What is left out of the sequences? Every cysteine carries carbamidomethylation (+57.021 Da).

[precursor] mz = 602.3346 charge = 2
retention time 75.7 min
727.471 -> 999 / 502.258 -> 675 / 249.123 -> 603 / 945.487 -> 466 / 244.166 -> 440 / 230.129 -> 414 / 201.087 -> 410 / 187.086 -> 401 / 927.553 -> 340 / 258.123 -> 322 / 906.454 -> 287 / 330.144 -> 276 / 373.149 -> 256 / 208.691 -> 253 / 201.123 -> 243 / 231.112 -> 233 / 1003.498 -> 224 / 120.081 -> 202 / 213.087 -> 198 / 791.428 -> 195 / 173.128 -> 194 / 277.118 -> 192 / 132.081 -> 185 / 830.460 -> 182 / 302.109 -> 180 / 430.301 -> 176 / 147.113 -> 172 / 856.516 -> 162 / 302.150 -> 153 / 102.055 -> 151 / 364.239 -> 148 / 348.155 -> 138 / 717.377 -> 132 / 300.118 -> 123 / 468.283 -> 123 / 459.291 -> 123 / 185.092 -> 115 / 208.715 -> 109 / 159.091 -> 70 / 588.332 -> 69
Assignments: 727.47 = y7, 249.12 = a2, 927.55 = y9, 330.14 = b3-H2O, 120.08 = imm F, 277.12 = b2, 430.30 = y4, 147.11 = y1, 856.52 = y8, 102.06 = a1, 364.24 = y7^2, 348.16 = b3, 468.28 = internal PTVVA
First choice: EFAEPTVVALK, probability 0.99
Mods: none
Molecular formula: C56H90N12O17
Monoisotopic mass: 1202.6547 Da
Error: -0.0 ppm
Share of listed intensity explained: 36%
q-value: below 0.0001
Order taken from the database: E1-F2, P5-V7, V8-L10

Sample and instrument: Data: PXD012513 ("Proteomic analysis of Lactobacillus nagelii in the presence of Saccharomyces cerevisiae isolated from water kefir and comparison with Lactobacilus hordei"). The sample: organism: Liquorilactobacillus hordei; strain: TMW 1.1822; material: whole culture cells; treatment: none (single culture); time: 10 hour; medium: water kefir medium. The protease here was trypsin. MS2 spectra: HCD, acquired on Q Exactive HF.